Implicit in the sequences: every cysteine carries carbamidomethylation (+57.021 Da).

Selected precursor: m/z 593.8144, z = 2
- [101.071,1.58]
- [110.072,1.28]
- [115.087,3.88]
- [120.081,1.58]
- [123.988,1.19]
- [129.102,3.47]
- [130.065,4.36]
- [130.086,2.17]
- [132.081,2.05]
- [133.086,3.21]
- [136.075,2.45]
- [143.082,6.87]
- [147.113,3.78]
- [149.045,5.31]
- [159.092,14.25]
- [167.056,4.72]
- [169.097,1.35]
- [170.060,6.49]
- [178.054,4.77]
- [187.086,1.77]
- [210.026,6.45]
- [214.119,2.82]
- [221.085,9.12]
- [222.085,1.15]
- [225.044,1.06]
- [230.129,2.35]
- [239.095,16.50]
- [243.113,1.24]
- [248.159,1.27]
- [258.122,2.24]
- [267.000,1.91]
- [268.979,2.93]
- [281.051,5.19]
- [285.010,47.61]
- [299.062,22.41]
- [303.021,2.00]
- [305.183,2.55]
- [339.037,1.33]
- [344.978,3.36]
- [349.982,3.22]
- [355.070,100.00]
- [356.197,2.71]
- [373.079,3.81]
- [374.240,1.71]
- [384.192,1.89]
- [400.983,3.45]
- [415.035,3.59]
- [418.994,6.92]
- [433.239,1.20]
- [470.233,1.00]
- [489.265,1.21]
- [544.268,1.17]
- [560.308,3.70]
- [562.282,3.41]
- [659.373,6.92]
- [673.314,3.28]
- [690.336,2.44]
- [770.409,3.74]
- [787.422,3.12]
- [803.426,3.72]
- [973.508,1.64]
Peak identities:
y1 147.11
y3 374.24
y4 489.27
y5 560.31
y6 659.37
y8 973.51
b2 143.08
b3 214.12
y1-H2O 129.10
y1-NH3 130.09
y7-NH3 770.41
a2 115.09
Imm-Q 101.07
Imm-W 159.09
Sequence: AAAWQVADNLK - good
Modified residues: none | Formula: C53H83N15O16 | Theoretical neutral mass: 1185.6142 Da | Precursor error: +0.0 ppm | Backbone bonds with an ion: 7 of 10 | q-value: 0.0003 | Observed mass: 1185.614 Da | Order taken from the database: W4-Q5, N9-L10

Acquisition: Peptides were produced with trypsin as the protease. Acquired on Orbitrap Fusion. Peaks come from MaxQuant's processed lists, in which most multiply charged fragments are given as 1+.